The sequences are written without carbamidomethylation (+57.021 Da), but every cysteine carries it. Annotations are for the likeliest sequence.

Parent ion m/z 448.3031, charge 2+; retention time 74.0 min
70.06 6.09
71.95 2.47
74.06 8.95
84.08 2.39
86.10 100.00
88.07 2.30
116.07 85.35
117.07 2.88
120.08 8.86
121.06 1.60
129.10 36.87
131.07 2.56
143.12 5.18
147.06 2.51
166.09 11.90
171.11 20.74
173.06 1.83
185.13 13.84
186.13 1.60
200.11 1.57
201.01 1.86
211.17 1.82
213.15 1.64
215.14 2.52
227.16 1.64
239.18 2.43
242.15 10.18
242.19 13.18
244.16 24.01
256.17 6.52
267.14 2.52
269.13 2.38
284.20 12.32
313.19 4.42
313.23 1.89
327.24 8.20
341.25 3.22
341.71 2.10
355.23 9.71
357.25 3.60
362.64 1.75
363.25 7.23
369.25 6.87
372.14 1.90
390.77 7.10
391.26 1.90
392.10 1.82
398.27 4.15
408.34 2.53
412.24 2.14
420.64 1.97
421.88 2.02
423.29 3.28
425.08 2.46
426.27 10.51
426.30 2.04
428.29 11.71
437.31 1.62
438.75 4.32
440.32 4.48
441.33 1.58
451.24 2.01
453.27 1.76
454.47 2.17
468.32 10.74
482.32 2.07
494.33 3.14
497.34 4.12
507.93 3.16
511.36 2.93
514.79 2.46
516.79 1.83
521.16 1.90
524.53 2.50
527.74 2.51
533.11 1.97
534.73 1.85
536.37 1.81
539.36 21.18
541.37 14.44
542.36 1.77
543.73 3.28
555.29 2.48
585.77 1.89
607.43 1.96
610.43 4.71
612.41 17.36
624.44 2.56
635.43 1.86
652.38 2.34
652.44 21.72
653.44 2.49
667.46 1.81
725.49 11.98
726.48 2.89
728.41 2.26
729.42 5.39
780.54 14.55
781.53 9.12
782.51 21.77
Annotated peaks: 116.07 y1 +P, 244.16 y2 +K, 357.25 y3 +L, 428.29 y4 +A, 541.37 y5 +L, 612.41 y6 +A, 725.49 y7 +L, 363.25 y7^2, 782.51 y8 +G, 171.11 b2 +LG, 284.20 b3 +L, 355.23 b4 +A, 468.32 b5 +L, 539.36 b6 +A, 652.44 b7 +L, 780.54 b8 +K, 390.77 b8^2, 143.12 a2, 327.24 a4, 440.32 a5, 511.36 a6, 624.44 a7, 185.13 int LA, 242.15 int GLA, 242.19 int LK, 256.17 int ALA, 369.25 int LALA, 426.30 int LALK, 70.06 imm. P, 84.08 imm. K-NH3, 86.10 imm. L/I
Peptide: LGLALALKP (prob. 65%); IGLALALKP (prob. 30%)
The sequence fits with Ile and with Leu.

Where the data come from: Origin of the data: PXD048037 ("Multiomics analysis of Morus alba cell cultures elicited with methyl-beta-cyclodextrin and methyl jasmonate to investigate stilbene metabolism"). Material from Morus alba was analysed. Sample details: material: suspension culture cells; extract: total protein, phenol extraction, tryptic digest. Proteins were digested with trypsin. Data were collected with CID fragmentation on 6550 iFunnel Q-TOF LC/MS.